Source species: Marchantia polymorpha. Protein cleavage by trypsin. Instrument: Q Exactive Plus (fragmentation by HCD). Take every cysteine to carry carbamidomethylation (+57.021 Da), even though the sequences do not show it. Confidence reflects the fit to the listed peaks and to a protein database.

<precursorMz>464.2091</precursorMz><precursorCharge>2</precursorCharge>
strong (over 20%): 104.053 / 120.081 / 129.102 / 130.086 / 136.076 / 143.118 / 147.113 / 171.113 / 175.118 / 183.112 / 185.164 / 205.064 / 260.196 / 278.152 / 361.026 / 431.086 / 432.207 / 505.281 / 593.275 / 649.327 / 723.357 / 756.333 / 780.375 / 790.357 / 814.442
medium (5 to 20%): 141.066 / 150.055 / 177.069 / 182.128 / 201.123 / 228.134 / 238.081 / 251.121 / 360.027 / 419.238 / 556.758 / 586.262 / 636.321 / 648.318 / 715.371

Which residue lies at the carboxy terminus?
K, that is, lysine.

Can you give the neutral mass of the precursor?
The calculation (m/z − 1.00728) × 2 returns 926.404 Da.

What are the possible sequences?
* M(ox)GSMGGLMK (99%)

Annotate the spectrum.
104.053: immonium M | 129.102: y1-H2O | 130.086: y1-NH3 | 141.066: b2-CH4SO | 147.113: y1 | 177.069: a2 | 205.064: b2 | 228.134: int(GGL) | 278.152: y2 | 432.207: parent-CH4SO^2 | 505.281: y5 | 586.262: b7-CH4SO | 636.321: y6 | 723.357: y7 | 780.375: y8

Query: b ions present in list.
b2.

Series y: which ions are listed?
y1, y2, y5, y6, y7 and y8.

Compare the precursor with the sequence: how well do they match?
Compared with the calculated m/z (464.2085), the error amounts to +1.4 ppm.

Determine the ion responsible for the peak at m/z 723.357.
The signal at m/z 723.357 is annotated y7: the last 7 residues (SMGGLMK), charge 1+.